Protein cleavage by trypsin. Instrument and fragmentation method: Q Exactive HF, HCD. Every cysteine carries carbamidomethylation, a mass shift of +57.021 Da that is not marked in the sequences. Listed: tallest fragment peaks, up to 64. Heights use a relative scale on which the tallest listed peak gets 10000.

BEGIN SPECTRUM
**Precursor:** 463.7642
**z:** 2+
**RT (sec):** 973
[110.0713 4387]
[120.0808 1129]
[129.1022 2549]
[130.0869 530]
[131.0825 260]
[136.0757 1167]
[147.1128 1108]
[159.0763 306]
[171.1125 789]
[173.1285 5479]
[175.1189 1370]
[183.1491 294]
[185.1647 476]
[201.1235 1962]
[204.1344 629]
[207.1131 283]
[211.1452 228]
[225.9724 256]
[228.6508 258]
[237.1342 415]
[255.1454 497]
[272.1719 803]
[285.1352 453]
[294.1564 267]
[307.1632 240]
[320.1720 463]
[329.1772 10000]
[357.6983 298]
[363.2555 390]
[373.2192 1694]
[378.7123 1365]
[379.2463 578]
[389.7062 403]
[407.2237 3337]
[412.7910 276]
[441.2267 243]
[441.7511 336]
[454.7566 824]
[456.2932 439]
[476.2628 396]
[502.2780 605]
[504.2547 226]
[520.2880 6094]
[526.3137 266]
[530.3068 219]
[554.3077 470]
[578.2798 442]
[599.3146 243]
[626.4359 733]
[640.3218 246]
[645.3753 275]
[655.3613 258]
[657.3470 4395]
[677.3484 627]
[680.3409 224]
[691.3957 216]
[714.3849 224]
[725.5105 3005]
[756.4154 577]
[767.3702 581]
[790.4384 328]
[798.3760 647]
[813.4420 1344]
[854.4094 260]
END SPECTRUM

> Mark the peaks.
329.1772 → y5(2+)
520.2880 → y4
657.3470 → y5
110.0713 → imm(H)
373.2192 → y3
175.1189 → y1
378.7123 → y6(2+)
120.0808 → imm(F)
454.7566 → precursor-H2O(2+)
272.1719 → y2
171.1125 → b2
502.2780 → y4-H2O
756.4154 → y6
255.1454 → y2-NH3
554.3077 → b5
320.1720 → y5-H2O(2+)
285.1352 → int(HF)
237.1342 → int(VH)
526.3137 → a5
655.3613 → b6
640.3218 → y5-NH3

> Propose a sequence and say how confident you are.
{"VAVHFTPR": "99%"}

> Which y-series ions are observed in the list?
y1, y2, y3, y4, y5 and y6.

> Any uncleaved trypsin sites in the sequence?
No site was missed.